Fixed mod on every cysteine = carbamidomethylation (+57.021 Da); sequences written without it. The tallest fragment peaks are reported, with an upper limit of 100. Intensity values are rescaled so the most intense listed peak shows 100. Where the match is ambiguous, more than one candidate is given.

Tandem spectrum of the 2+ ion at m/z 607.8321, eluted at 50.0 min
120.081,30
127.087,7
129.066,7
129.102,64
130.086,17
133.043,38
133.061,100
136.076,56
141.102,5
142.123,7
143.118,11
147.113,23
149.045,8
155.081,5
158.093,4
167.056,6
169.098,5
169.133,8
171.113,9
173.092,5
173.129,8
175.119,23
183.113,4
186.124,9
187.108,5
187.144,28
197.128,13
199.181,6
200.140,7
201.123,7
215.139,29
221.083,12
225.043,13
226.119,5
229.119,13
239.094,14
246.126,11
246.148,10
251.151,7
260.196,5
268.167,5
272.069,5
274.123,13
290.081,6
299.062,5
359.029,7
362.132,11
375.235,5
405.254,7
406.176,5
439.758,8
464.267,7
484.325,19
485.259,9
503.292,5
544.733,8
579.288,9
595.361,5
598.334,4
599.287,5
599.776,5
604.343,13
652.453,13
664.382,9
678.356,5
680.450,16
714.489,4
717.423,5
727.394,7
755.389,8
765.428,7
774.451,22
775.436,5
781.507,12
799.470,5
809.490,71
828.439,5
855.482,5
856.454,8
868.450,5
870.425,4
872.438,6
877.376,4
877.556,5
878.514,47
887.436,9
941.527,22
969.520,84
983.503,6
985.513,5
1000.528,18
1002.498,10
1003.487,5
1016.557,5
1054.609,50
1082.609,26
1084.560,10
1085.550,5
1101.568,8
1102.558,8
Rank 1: ITIRPVECLN, very high
Formula: C52H91N15O16S; Intensity explained: 45%; Backbone bonds with an ion: 8 of 9; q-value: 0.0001; From protein: Angiopoietin-like 3 (angptl3, A0A8C4IPL5); Species: Dicentrarchus labrax; Measured neutral mass: 1213.650 Da; Order not shown by the fragments: P5-V6
Fragment matches: 133.043 is Imm-C(cam), 133.061 is y1, 187.144 is a2, 197.128 is b2-H2O, 215.139 is b2, 229.119 is y2-NH3, 246.148 is y2, 405.254 is b7++, 406.176 is y3, 484.325 is b4, 485.259 is b8++, 599.287 is internal PVECL, 652.453 is a6, 680.450 is b6, 809.490 is b7, 870.425 is y7-NH3, 887.436 is y7, 941.527 is a8, 969.520 is b8, 983.503 is y8-NH3, 1000.528 is y8, 1054.609 is a9, 1082.609 is b9, 1084.560 is y9-NH3, 1101.568 is y9
Apparently also in the isolation window: QKQEYMELGLTQTVR (3+, m/z 608.65): 175.119 is y1, 375.235 is y3, 503.292 is y4, 604.343 is y5, 717.423 is y6, 774.451 is y7

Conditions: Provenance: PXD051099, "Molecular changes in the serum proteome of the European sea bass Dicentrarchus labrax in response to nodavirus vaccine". The sample was sourced from Dicentrarchus labrax. Experimental condition: material: blood serum. Peptides were produced with trypsin as the protease. Spectra were acquired on Orbitrap Exploris 480.